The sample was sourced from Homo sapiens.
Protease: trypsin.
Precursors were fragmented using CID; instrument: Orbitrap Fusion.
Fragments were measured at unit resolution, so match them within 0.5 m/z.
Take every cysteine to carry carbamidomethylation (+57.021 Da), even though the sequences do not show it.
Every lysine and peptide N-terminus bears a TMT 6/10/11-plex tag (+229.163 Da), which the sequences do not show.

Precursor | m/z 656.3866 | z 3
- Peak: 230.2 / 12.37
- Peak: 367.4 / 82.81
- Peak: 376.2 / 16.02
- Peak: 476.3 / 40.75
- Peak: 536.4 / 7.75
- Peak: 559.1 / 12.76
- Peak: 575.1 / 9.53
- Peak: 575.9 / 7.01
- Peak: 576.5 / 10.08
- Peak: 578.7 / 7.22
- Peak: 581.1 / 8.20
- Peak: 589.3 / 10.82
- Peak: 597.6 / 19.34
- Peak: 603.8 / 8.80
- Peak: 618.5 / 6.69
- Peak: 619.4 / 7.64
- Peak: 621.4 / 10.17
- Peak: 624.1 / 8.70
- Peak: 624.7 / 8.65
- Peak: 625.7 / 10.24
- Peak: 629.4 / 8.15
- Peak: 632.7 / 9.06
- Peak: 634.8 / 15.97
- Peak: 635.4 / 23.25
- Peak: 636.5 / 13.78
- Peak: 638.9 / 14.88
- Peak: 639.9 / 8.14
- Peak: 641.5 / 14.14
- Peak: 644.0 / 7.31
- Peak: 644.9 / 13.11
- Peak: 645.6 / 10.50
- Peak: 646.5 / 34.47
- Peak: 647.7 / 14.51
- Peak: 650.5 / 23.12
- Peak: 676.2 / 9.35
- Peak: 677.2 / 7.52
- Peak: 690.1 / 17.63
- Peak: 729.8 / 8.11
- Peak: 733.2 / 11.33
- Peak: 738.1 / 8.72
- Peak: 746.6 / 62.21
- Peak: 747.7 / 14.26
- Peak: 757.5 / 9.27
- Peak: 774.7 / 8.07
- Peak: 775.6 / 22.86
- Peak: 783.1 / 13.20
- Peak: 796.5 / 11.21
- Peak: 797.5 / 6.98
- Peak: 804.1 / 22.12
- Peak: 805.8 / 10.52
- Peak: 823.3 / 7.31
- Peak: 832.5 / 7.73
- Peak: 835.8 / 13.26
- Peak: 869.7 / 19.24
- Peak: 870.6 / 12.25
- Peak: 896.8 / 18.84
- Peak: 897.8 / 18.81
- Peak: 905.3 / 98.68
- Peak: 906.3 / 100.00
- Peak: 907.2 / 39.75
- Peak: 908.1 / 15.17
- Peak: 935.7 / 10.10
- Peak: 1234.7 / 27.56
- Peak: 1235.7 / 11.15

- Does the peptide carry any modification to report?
  Modifications to report: none.

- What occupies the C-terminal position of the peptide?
  Lysine, written K.

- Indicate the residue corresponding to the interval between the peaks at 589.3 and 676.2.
  Taking the difference yields 86.9, in agreement with serine (S), residue mass 87.0.

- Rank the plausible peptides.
  MDLSVGSLSDKK [very high]

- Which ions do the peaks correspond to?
  y2++ = 367.4, y1 = 376.2, b2 = 476.3, y11+++ = 536.4, b3 = 589.3, y8++ = 646.5, precursor-H2O+++ = 650.5, b4 = 676.2, y9++ = 690.1, y10++ = 746.6, b5-H2O = 757.5, b5 = 775.6, b11++ = 796.5, y11++ = 804.1, b6 = 832.5, y4 = 935.7, b10 = 1234.7, b10 isotope = 1235.7

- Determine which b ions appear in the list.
  b2, b3, b4, b5, b6, b10 and b11.

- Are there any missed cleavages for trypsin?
  Yes; the enzyme missed 1, after K11.